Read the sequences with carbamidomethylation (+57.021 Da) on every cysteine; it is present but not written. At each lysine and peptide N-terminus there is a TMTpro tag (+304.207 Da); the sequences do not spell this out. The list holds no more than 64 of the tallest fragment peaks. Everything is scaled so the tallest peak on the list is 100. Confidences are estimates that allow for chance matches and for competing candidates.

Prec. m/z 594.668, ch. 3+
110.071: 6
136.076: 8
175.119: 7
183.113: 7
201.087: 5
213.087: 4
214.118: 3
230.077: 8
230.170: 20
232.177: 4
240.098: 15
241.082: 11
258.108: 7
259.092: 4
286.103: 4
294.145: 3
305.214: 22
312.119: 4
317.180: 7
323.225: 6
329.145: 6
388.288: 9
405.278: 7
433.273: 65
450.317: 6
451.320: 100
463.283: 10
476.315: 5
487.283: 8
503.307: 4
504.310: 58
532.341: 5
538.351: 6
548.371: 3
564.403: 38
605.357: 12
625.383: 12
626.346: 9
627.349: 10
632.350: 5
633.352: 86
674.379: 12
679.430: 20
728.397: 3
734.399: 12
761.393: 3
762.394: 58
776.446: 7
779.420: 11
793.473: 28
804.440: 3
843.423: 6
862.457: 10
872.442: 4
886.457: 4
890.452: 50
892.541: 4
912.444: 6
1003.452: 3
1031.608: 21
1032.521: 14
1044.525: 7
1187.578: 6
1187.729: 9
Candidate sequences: {"QAEEQVNDLK": 0.99}
Modified residues: only the fixed ones; Share of listed intensity explained: 71%; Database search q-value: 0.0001; Source protein: Nucleoprotein TPR (Tpr, F6ZDS4); Position in protein: 1017-1026; Protein's organism: Mus musculus; Observed mass: 1780.982 Da
Assigned peaks:
* 451.320 = y1
* 633.352 = b3
* 433.273 = b1
* 504.310 = b2
* 762.394 = b4
* 890.452 = b5
* 564.403 = y2
* 793.473 = y4
* 305.214 = tag ion
* 679.430 = y3
* 240.098 = int. EQ-18
* 605.357 = a3
* 734.399 = a4
* 241.082 = int. EE-18
* 862.457 = a5
* 487.283 = b2-17
* 230.077 = int. ND
* 405.278 = a1
* 776.446 = y4-17
* 258.108 = int. EQ
* 329.145 = int. VND
* 476.315 = a2
* 201.087 = int. AE
* 892.541 = y5
* 259.092 = int. EE
* 872.442 = b5-18
* 214.118 = int. VN

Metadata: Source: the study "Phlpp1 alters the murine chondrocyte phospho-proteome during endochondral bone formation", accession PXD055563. Sample organism: Mus musculus. Experimental condition: material: chondrocytes; extract: total protein (unenriched); fraction: 04. Proteolysis was carried out with trypsin. Tandem mass spectra were obtained on Orbitrap Fusion Lumos.